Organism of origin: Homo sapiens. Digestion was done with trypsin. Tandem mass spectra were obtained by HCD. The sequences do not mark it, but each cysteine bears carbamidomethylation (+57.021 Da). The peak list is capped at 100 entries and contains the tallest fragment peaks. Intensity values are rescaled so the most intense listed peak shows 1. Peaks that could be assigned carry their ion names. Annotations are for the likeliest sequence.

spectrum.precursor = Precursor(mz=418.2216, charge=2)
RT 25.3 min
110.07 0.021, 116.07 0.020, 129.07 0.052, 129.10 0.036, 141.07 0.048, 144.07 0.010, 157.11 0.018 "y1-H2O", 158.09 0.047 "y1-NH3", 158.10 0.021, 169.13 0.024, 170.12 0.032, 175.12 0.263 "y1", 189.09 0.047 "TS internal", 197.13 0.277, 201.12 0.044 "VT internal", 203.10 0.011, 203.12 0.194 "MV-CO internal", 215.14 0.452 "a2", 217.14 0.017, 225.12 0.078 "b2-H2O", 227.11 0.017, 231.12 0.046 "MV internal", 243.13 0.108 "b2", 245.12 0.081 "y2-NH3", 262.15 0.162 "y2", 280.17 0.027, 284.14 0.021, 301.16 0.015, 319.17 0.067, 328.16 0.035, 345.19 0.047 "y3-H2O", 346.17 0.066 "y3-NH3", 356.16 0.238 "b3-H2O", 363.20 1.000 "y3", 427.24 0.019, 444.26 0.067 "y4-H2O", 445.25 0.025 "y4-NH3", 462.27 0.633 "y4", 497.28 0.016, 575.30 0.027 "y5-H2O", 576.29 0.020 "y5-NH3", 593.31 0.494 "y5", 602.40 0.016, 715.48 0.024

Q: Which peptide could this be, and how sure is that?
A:
  ELMVTSR | 99%

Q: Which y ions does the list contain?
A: y1, y2, y3, y4 and y5.

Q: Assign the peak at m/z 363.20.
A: m/z 363.20, ion y3, the last 3 residues (TSR), charge 1+.

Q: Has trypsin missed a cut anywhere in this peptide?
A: There are none.

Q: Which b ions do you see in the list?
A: b2.